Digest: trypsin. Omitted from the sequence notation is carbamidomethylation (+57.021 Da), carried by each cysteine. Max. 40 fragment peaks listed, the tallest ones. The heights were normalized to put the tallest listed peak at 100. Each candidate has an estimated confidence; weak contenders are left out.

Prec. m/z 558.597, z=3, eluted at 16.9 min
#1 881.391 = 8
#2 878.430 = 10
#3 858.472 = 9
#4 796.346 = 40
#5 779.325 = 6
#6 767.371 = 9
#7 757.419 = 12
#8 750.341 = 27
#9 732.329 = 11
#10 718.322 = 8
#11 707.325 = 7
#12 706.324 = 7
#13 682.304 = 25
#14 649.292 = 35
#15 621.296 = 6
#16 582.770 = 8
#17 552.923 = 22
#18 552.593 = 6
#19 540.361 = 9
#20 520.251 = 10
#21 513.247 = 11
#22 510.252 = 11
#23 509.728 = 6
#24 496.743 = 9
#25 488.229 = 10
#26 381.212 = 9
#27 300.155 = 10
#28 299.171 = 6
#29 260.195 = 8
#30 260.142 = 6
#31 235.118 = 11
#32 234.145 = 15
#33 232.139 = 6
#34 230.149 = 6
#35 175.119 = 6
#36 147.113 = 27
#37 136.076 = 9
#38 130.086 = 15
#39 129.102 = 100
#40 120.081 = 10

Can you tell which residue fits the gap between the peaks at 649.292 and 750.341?
The distance between the peaks is 101.049, which fits the residue mass of threonine (T), 101.048.

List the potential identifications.
YRAEETKNGDEFSK (prob. 99%)

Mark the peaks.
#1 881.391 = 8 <none>
#2 878.430 = 10 <b7>
#3 858.472 = 9 <none>
#4 796.346 = 40 <y7>
#5 779.325 = 6 <y7-NH3>
#6 767.371 = 9 <none>
#7 757.419 = 12 <none>
#8 750.341 = 27 <b6>
#9 732.329 = 11 <b6-H2O>
#10 718.322 = 8 <none>
#11 707.325 = 7 <none>
#12 706.324 = 7 <none>
#13 682.304 = 25 <y6>
#14 649.292 = 35 <b5>
#15 621.296 = 6 <a5>
#16 582.770 = 8 <b10^2+>
#17 552.923 = 22 <prec-NH3^3+>
#18 552.593 = 6 <prec-H2O^3+>
#19 540.361 = 9 <none>
#20 520.251 = 10 <b4>
#21 513.247 = 11 <y9^2+>
#22 510.252 = 11 <y4>
#23 509.728 = 6 <none>
#24 496.743 = 9 <b8^2+>
#25 488.229 = 10 <b8-NH3^2+>
#26 381.212 = 9 <y3>
#27 300.155 = 10 <none>
#28 299.171 = 6 <none>
#29 260.195 = 8 <none>
#30 260.142 = 6 <none>
#31 235.118 = 11 <none>
#32 234.145 = 15 <y2>
#33 232.139 = 6 <none>
#34 230.149 = 6 <TK internal>
#35 175.119 = 6 <none>
#36 147.113 = 27 <y1>
#37 136.076 = 9 <Imm-Y>
#38 130.086 = 15 <y1-NH3>
#39 129.102 = 100 <y1-H2O>
#40 120.081 = 10 <Imm-F>

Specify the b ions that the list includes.
b4, b5, b6, b7, b8 and b10.

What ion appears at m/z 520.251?
What appears at m/z 520.251 is b4, namely the first 4 residues (YRAE), charge 1+.

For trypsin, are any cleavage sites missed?
2 found, after R2 and K7.